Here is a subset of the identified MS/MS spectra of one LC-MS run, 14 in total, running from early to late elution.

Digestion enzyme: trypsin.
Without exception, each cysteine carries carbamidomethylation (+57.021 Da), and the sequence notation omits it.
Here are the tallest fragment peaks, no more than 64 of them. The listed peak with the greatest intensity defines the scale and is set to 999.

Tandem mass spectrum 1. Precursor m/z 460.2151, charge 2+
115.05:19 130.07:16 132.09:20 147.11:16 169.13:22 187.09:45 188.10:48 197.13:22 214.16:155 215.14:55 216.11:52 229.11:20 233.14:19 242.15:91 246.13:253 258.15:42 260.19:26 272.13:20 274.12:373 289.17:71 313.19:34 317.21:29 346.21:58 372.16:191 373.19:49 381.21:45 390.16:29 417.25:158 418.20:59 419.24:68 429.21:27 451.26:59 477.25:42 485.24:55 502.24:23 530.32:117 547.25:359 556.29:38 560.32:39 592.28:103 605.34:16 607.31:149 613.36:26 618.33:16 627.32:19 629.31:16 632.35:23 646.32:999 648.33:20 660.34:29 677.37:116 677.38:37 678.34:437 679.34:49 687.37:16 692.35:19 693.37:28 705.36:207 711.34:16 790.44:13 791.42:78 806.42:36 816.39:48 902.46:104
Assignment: SWVEENR 98%
Modifications: none | Theoretical neutral mass: 918.4195 Da | Intensity explained: 40%
Annotation:
y2 +NR	289.17
y3 +E	418.20
y4 +E	547.25
y5 +V	646.32
b2 +SW	274.12
b3 +V	373.19
b4 +E	502.24
y2-NH3	272.13
y5-NH3	629.31
a2	246.13

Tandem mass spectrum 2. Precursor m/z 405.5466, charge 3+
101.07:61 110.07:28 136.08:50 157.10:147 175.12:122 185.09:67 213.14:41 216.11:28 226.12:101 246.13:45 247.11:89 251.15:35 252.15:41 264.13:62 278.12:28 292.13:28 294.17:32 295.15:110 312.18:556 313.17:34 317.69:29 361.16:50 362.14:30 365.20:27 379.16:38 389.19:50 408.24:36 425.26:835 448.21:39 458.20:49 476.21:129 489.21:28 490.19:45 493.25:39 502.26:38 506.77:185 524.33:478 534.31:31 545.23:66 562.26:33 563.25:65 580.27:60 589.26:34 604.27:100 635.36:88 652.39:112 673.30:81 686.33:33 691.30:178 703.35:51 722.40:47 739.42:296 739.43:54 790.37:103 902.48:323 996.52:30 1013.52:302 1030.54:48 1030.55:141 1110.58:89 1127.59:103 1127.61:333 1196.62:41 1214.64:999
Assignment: SPQYSQVIHR 99%
Modifications: none | Theoretical neutral mass: 1213.6204 Da | Intensity explained: 83%
Annotation:
y1 +R	175.12
y2 +H	312.18
y3 +I	425.26
y3²⁺	213.14
y4 +V	524.33
y5 +Q	652.39
y6 +S	739.42
y7 +Y	902.48
y8 +Q	1030.55
y9 +P	1127.59
b2 +SP	185.09
b4 +QY	476.21
b5 +S	563.25
b6 +Q	691.30
b7 +V	790.37
y2-H2O	294.17
y3-NH3	408.24
y5-NH3	635.36
y6-NH3	722.40
y8-NH3	1013.52
y8-H2O²⁺	506.77
y9-NH3	1110.58
b4-H2O	458.20
b5-H2O	545.23
b6-H2O	673.30
a2	157.10
a4	448.21
precursor	1214.64
int(PQ)	226.12
int(IH)	251.15
int(QY-CO)	264.13
int(QY)	292.13
int(QYS-H2O)	361.16
int(QYS)	379.16
int(PQY)	389.19
int(PQYSQ)	604.27
int(PQYSQV)	703.35
immonium Q	101.07
immonium H	110.07
immonium Y	136.08

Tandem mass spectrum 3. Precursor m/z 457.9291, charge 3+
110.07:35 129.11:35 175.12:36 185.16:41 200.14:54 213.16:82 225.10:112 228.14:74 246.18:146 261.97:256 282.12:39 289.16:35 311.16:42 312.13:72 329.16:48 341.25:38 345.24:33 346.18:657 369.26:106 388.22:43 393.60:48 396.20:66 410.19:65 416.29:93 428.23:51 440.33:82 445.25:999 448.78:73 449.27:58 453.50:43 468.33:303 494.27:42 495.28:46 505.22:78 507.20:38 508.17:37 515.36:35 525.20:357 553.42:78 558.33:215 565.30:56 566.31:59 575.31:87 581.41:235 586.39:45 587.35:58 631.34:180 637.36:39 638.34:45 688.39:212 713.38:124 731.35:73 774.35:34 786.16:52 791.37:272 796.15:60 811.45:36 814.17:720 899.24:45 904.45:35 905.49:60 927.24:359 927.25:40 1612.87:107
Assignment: RIVVLCGQEAVK 90%
Modifications: only the fixed ones | Theoretical neutral mass: 1370.7704 Da | Intensity explained: 19%
Annotation:
y2 +VK	246.18
y6	631.34
y7 +C	791.37
y8 +L	904.45
b3 +RIV	369.26
b4 +V	468.33
b5 +L	581.41
y7-NH3	774.35
a4	440.33
a5	553.42

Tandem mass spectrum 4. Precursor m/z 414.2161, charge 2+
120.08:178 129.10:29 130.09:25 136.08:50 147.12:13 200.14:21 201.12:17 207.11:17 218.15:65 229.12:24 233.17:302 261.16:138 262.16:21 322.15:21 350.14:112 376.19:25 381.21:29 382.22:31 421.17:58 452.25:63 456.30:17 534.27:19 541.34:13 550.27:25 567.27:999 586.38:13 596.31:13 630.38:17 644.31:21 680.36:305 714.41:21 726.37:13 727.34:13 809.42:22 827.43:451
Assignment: FLDAYAK 99%
Modifications: none | Theoretical neutral mass: 826.4225 Da | Intensity explained: 90%
Annotation:
y2 +AK	218.15
y3 +Y	381.21
y4 +A	452.25
y5 +D	567.27
y6 +L	680.36
b2 +FL	261.16
b3 +D	376.19
y1-H2O	129.10
y1-NH3	130.09
y2-H2O	200.14
y2-NH3	201.12
a2	233.17
precursor	827.43
int(LD)	229.12
int(DAY)	350.14
int(DAYA)	421.17
immonium F	120.08
immonium Y	136.08

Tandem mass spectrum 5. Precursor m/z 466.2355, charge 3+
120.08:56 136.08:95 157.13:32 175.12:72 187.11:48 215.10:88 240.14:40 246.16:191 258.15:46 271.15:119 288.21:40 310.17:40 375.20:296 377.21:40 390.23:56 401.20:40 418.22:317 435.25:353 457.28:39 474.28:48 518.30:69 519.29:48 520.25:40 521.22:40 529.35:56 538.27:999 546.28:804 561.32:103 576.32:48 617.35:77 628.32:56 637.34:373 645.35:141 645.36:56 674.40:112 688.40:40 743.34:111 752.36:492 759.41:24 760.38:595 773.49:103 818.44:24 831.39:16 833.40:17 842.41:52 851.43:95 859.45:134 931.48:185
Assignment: RNFQVDVYEAR 99%
Modifications: none | Theoretical neutral mass: 1395.6895 Da | Intensity explained: 76%
Annotation:
y1 +R	175.12
y2 +A	246.16
y3 +E	375.20
y4 +Y	538.27
y5 +V	637.34
y6 +D	752.36
y7 +V	851.43
b2 +RN	271.15
b2²⁺	136.08
b3 +F	418.22
b4 +Q	546.28
b5 +V	645.35
b6 +D	760.38
b7 +V	859.45
y4-H2O	520.25
y7-H2O	833.40
b5-NH3	628.32
b6-NH3	743.34
b7-NH3	842.41
a3	390.23
a5	617.35
int(VD-CO)	187.11
int(VD)	215.10
immonium F	120.08

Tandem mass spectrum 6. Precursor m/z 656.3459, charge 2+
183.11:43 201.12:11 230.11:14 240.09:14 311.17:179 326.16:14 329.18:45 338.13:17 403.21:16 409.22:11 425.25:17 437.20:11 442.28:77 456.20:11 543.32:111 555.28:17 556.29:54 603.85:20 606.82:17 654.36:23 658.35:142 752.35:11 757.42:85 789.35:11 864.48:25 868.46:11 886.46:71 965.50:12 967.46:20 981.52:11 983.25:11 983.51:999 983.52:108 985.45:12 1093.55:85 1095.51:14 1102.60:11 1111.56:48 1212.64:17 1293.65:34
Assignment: VTQPEVDTPLGR 99%
Modifications: none | Theoretical neutral mass: 1310.6830 Da | Intensity explained: 50%
Annotation:
y4	442.28
y5 +T	543.32
y6 +D	658.35
y7 +V	757.42
y8 +E	886.46
y9 +P	983.52
y10 +Q	1111.56
y10²⁺	556.29
y11 +T	1212.64
y11²⁺	606.82
b2 +VT	201.12
b3 +Q	329.18
b5 +PE	555.28
b6 +V	654.36
b9 +DTP	967.46
y4-NH3	425.25
y8-H2O	868.46
y9-H2O	965.50
y10-H2O	1093.55
b2-H2O	183.11
b3-H2O	311.17
b4-NH3	409.22
b7-NH3	752.35
int(TQ)	230.11
int(TQPE)	456.20

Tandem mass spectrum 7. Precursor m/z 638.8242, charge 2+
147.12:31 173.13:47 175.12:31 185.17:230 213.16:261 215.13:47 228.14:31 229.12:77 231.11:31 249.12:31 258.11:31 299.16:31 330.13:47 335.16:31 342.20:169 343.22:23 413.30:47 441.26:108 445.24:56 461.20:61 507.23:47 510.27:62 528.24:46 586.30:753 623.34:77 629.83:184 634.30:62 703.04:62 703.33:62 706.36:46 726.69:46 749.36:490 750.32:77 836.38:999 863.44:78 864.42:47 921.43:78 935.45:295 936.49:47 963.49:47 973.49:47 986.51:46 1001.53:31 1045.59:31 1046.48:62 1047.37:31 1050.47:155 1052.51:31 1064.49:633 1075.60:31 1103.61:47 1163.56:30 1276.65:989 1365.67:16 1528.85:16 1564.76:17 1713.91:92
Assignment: LVEVSYPGQER 90%
Modifications: none | Theoretical neutral mass: 1275.6459 Da | Intensity explained: 74%
Annotation:
y1 +R	175.12
y5	586.30
y6 +Y	749.36
y7 +S	836.38
y8 +V	935.45
y9 +E	1064.49
y10 +V	1163.56
b2 +LV	213.16
b3 +E	342.20
b4 +V	441.26
b9	973.49
y9-H2O	1046.48
a2	185.17
precursor-H2O²⁺	629.83
precursor	1276.65
int(VE)	229.12
int(QE)	258.11

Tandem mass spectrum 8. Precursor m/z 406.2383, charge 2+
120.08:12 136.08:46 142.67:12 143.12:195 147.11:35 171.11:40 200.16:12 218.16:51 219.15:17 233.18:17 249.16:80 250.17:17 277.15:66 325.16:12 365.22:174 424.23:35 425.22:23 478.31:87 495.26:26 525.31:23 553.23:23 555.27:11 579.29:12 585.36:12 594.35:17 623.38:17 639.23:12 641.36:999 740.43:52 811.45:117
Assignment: AVYIFAK 99%
Modifications: none | Theoretical neutral mass: 810.4640 Da | Intensity explained: 83%
Annotation:
y1 +K	147.11
y2 +A	218.16
y3 +F	365.22
y4 +I	478.31
y5 +Y	641.36
y6 +V	740.43
b2 +AV	171.11
b5 +YIF	594.35
a2	143.12
int(YI-CO)	249.16
int(YI)	277.15
int(YIFA)	495.26
immonium F	120.08
immonium Y	136.08

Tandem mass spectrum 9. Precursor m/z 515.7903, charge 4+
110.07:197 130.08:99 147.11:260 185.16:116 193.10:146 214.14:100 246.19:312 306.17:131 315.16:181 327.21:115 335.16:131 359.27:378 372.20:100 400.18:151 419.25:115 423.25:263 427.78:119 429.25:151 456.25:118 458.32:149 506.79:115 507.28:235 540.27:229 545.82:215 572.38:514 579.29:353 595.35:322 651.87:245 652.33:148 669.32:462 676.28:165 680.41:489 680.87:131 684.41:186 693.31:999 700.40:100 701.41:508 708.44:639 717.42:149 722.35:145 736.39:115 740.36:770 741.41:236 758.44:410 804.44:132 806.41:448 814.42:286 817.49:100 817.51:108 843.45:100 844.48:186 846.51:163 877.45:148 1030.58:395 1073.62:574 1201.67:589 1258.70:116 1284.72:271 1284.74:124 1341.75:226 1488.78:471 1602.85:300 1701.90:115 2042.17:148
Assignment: LERPVIHIDQTGENVIVK 99%
Modifications: none | Theoretical neutral mass: 2059.1426 Da | Intensity explained: 49%
Annotation:
y1 +K	147.11
y2 +V	246.19
y3 +I	359.27
y4 +V	458.32
y5 +N	572.38
y6 +E	701.41
y7 +G	758.44
b5	595.35
b6 +I	708.44
b7²⁺ +H	423.25
b9 +ID	1073.62
b10 +Q	1201.67
b11²⁺ +T	651.87
b13 +GE	1488.78
b14 +N	1602.85
b15 +V	1701.90
y1-NH3	130.08
y6-NH3	684.41
y7-NH3	741.41
b11-H2O	1284.72
b12-H2O	1341.75
b13-NH3²⁺	736.39
precursor²⁺	1030.58
int(GENV)	400.18
immonium H	110.07

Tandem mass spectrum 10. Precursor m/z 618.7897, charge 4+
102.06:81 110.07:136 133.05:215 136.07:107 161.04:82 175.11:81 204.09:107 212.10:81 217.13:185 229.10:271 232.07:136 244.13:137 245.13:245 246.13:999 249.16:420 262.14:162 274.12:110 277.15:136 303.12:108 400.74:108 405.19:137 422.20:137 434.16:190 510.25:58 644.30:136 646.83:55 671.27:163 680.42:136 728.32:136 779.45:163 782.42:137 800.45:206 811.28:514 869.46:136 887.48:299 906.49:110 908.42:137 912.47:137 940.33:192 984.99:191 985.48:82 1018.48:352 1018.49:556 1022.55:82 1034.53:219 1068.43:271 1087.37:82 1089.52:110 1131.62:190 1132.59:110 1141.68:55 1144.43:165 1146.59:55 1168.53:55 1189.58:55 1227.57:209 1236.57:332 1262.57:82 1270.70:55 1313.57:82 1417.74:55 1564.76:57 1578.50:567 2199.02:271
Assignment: CLCAAFADHTGHPFSPNTLLDK 90%
Modifications: only the fixed ones | Theoretical neutral mass: 2471.1362 Da | Intensity explained: 37%
Annotation:
y2 +DK	262.14
y7	800.45
y7²⁺	400.74
y8 +S	887.48
y9 +F	1034.53
y10 +P	1131.62
y14²⁺	782.42
y20	2199.02
b2 +CL	274.12
b3 +C	434.16
b12²⁺	671.27
y2-H2O	244.13
y8-H2O	869.46
a1	133.05
a2	246.13
precursor²⁺	1236.57
int(CAA)	303.12
int(PFSPNT)	644.30
immonium H	110.07

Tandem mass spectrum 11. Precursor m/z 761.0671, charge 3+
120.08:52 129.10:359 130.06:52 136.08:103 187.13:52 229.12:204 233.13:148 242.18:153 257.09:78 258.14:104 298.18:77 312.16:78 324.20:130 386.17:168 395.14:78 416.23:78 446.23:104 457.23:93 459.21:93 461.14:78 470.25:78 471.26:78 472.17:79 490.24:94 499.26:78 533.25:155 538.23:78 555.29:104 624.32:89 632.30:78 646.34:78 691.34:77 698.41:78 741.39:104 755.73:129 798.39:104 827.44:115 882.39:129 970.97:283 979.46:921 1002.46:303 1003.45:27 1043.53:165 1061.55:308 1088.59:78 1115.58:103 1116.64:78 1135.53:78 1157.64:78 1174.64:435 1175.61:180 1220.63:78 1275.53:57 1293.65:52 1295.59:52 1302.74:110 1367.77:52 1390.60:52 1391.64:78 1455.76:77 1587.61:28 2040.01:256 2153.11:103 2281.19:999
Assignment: KLVEDLESFLKPYSVEEQK 99%
Modifications: none | Theoretical neutral mass: 2280.1889 Da | Intensity explained: 60%
Annotation:
y4	533.25
y7 +YSV	882.39
y8 +P	979.46
y8²⁺	490.24
y10 +LK	1220.63
y11 +F	1367.77
y16²⁺	970.97
y17 +V	2040.01
y18 +L	2153.11
b2 +KL	242.18
b6	698.41
b7 +E	827.44
b9 +SF	1061.55
b10 +L	1174.64
b11 +K	1302.74
y1-H2O	129.10
y2-NH3	258.14
b9-H2O	1043.53
b10-NH3	1157.64
precursor	2281.19
int(VE)	229.12
int(LVED)	457.23
immonium F	120.08
immonium Y	136.08

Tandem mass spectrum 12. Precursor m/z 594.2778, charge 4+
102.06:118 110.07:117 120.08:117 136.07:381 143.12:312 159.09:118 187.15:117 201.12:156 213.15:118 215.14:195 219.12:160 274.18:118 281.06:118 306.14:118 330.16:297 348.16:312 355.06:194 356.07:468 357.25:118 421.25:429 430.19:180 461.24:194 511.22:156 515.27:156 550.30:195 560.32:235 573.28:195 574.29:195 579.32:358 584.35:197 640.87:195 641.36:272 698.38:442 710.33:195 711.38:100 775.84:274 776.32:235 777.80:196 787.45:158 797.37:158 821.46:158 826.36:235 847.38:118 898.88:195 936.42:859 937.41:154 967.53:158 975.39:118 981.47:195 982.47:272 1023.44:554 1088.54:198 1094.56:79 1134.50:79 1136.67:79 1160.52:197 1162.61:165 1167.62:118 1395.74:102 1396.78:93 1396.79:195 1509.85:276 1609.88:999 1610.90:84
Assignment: FAELVYTGFWHSPECEFVR 99%
Modifications: only the fixed ones | Theoretical neutral mass: 2373.0888 Da | Intensity explained: 34%
Annotation:
y3 +FVR	421.25
y4 +E	550.30
y5 +C	710.33
y7 +PE	936.42
y8 +S	1023.44
y9 +H	1160.52
y12²⁺ +GFW	775.84
y13²⁺ +T	826.36
b3 +FAE	348.16
b4 +L	461.24
b5 +V	560.32
y14-H2O²⁺	898.88
int(TGF)	306.14
immonium E	102.06
immonium F	120.08
immonium Y	136.07
y7 13C	937.41
Likely co-fragmented peptide: TKDDIIICEIGEVFK (3+), giving b5 573.28, y5 579.32, y8 981.47, b9 1088.54, y9 1094.56

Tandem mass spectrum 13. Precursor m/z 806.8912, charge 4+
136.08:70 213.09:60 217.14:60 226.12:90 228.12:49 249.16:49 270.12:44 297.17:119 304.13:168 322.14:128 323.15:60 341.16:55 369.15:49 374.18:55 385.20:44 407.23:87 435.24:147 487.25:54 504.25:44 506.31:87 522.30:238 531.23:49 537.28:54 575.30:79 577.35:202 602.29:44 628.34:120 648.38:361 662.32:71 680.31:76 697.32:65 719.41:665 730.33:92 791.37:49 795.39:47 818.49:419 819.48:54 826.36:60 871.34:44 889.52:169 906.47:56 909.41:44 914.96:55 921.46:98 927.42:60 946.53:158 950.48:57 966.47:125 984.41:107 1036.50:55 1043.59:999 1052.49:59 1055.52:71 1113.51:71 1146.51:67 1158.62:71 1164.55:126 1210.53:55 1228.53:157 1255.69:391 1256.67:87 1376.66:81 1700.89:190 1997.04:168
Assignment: MLIEHDSTWDPAQPPRDLTDAFLAEVEK 90%
Modifications: none | Theoretical neutral mass: 3223.5496 Da | Intensity explained: 15%
Annotation:
y4	504.25
y5 +A	575.30
y8 +AFL	906.47
y15	1700.89
y16²⁺ +Q	914.96
y17²⁺ +A	950.48
y18 +P	1997.04
b4	487.25
b7 +HDS	826.36
b8 +T	927.42
b9 +W	1113.51
b10 +D	1228.53
b8-H2O	909.41
b10-H2O	1210.53
a2	217.14

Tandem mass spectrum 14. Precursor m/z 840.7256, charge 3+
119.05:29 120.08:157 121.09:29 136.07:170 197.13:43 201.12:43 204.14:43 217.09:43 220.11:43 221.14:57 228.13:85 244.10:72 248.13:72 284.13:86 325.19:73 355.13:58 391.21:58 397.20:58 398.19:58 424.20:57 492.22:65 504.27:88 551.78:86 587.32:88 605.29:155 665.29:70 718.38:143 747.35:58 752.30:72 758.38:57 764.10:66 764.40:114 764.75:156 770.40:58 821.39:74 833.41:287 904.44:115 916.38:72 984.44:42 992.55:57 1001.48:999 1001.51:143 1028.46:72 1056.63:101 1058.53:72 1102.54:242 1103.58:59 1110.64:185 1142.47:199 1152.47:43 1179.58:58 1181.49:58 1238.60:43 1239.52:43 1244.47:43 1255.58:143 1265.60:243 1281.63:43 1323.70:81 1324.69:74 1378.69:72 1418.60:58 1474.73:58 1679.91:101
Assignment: FSEDCLYLNIYTPADLTQNSR 99%
Modifications: only the fixed ones | Theoretical neutral mass: 2519.1639 Da | Intensity explained: 42%
Annotation:
y5	605.29
y6 +L	718.38
y7 +D	833.41
y8 +A	904.44
y9 +P	1001.51
y10 +T	1102.54
y10²⁺	551.78
y11 +Y	1265.60
y12 +I	1378.69
b6	752.30
b8 +YL	1028.46
b9 +N	1142.47
b10 +I	1255.58
b11 +Y	1418.60
y9-NH3	984.44
y13-H2O	1474.73
b2-H2O	217.09
int(PAD)	284.13
int(PADL)	397.20
int(LYLN)	504.27
immonium F	120.08
immonium Y	136.07